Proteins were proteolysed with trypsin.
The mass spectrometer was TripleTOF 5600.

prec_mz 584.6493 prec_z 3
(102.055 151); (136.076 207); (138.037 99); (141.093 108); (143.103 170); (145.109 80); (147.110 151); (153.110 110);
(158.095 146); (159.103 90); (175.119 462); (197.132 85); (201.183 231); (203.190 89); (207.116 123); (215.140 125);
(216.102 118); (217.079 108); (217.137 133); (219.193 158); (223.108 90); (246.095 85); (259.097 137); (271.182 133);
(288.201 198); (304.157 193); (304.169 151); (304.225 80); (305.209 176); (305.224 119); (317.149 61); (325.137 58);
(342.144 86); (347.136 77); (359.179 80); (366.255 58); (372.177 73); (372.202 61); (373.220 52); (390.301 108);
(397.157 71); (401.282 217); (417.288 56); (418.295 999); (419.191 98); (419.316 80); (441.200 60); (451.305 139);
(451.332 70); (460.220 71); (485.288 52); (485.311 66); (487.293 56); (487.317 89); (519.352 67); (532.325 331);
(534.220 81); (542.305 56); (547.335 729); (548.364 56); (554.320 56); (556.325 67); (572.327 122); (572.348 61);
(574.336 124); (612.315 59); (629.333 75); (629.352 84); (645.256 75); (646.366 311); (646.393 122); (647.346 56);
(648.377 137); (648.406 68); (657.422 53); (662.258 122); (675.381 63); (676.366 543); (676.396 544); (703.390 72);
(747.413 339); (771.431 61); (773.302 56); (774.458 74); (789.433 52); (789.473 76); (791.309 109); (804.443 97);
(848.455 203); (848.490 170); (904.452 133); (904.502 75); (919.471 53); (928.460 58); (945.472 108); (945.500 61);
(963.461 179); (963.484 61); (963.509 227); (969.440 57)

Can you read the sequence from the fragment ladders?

The neutral mass is 1750.926 Da for the 3+ precursor at m/z 584.6493.

The y series is read from the C-terminus and starts from water plus a proton (19.018):
y1 175.119: +156.101 = R
y2 288.201: +113.082 = L/I
y3 401.282: +113.081 = L/I
y4 532.325: +131.043 = M
y5 646.366: +114.041 = N
y6 747.413: +101.047 = T
y7 848.455: +101.042 = T
y8 963.484: +115.029 = D
MH+ minus the last y ion: 788.45 = a gap of unknown composition

b series, N-terminal residue first, counted from a proton (1.007):
b1 418.295: +417.288 = L/I with the terminal +304.21
b2 547.335: +129.040 = E
b3 676.366: +129.031 = E

Joining the ladders at b 676.366 and y 963.484: 113.09 = L/I

(itraq8)-LEELDTTNMLLR matches; calculated mass 1750.944 Da. Telling L from I takes more than these masses.

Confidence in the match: confident, 99%
Fragment annotation:
418.295	b1
547.335	b2
676.366	b3
175.119	y1
747.413	y6
532.325	y4
646.366	y5
401.282	y3
848.455	y7
288.201	y2
305.209	tag ion
102.055	imm E
158.095	y1-NH3
648.377	a3
390.301	a1
945.472	y8-H2O
629.352	y5-NH3
347.136	internal TNM
789.473	b4
904.502	b5
372.177	internal EEL
460.220	internal TNML
519.352	a2
963.484	y8